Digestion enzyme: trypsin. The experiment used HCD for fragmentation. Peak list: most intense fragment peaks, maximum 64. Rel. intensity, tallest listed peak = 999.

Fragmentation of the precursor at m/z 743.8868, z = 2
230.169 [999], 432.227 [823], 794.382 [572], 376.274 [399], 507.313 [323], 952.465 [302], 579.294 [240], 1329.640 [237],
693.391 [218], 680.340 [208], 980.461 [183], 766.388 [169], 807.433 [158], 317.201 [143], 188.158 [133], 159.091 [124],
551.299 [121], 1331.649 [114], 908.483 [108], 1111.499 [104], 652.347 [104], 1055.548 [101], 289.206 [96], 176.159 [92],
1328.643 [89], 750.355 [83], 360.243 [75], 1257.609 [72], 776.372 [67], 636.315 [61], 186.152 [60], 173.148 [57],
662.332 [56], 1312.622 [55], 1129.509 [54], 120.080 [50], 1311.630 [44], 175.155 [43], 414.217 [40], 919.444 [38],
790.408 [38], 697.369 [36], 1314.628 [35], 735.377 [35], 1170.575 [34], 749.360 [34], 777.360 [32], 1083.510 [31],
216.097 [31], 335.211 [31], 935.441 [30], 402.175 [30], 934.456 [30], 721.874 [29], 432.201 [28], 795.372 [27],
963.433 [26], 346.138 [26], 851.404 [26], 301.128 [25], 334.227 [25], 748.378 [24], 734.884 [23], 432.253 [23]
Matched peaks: {"376.274": "y1", "507.313": "y2", "693.391": "y3", "807.433": "y4", "908.483": "y5", "1055.548": "y6", "1170.575": "y7", "317.201": "b1", "432.227": "b2", "579.294": "b3", "680.340": "b4", "794.382": "b5", "980.461": "b6", "1111.499": "b7", "790.408": "y4-NH3", "414.217": "b2-H2O", "662.332": "b4-H2O", "776.372": "b5-H2O", "777.360": "b5-NH3", "963.433": "b6-NH3", "289.206": "a1", "551.299": "a3", "652.347": "a4", "766.388": "a5", "952.465": "a6", "1083.510": "a7", "734.884": "precursor-H2O^2", "735.377": "precursor-NH3^2", "216.097": "int(TN)", "301.128": "int(NW)", "402.175": "int(TNW)", "120.080": "imm F", "159.091": "imm W", "230.169": "intact tag"}
Possible identities:
- (tmt)-SDFTNWMK(tmt), 0.99
Modifications: a TMT 6/10/11-plex tag on the N-terminus and a TMT 6/10/11-plex tag on K8
Elemental formula: C62[13C]8H105N13[15N]2O18S
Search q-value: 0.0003
Observed mass: 1485.759 Da